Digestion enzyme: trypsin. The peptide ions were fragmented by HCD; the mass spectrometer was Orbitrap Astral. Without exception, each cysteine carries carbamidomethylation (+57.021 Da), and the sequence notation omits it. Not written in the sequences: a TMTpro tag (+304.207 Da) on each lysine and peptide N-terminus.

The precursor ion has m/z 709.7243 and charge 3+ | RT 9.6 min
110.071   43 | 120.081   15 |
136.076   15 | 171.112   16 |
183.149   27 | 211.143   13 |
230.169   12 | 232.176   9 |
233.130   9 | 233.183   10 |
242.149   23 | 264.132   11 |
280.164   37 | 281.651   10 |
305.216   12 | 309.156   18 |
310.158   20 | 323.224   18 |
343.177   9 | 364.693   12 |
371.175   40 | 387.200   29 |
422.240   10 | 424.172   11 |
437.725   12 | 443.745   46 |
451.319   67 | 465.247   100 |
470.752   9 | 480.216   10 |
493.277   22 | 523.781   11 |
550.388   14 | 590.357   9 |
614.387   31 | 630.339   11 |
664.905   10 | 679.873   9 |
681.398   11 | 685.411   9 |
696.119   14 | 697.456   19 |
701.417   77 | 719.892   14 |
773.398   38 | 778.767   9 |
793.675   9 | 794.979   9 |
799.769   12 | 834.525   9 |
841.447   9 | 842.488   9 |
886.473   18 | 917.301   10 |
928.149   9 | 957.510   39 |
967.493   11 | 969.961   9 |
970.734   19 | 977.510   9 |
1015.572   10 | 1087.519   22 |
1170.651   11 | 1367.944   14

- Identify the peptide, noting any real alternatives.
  {"CPPNLAPLCVSYK": "very high, 99%"}

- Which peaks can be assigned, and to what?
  [(136.08, "immonium Y"), (305.22, "tag ion"), (309.16, "internal PPN"), (371.18, "internal PLC"), (422.24, "internal PPNL"), (451.32, "y1"), (465.25, "b1"), (493.28, "internal PPNLA"), (614.39, "y2"), (701.42, "y3"), (773.40, "b4"), (886.47, "b5"), (957.51, "b6"), (1170.65, "y7")]

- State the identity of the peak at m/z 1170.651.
  What appears at m/z 1170.651 is y7, namely the last 7 residues (PLCVSYK), charge 1+.

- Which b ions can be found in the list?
  b1, b4, b5 and b6.